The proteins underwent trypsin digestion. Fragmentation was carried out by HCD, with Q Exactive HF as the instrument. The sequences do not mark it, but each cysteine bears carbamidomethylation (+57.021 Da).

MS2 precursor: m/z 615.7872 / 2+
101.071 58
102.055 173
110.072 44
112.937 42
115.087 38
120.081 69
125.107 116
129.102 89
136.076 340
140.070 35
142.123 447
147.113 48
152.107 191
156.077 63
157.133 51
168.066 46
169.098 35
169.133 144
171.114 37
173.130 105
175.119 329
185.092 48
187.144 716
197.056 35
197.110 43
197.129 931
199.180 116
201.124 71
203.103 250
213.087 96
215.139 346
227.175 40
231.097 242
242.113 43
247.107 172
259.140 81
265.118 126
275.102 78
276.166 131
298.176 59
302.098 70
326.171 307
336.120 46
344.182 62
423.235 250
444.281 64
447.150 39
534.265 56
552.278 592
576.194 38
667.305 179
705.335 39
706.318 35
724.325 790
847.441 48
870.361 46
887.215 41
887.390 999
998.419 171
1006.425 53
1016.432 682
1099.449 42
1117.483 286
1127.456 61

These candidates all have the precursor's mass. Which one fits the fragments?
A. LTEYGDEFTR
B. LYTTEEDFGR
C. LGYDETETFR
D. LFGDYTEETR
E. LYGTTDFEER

A

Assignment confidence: near certain
Peak identities: y1 = 175.119, y2 = 276.166, y3 = 423.235, y4 = 552.278, y5 = 667.305, y6 = 724.325, y7 = 887.390, y8 = 1016.432, y9 = 1117.483, b2 = 215.139, b3 = 344.182, y2-NH3 = 259.140, y4-H2O = 534.265, y6-H2O = 706.318, y7-NH3 = 870.361, y8-H2O = 998.419, b2-H2O = 197.129, b3-H2O = 326.171, a2 = 187.144, internal TE-CO = 203.103, internal TE-H2O = 213.087, internal TE = 231.097, internal GDE = 302.098, internal YGD = 336.120, imm E = 102.055, imm F = 120.081, imm Y = 136.076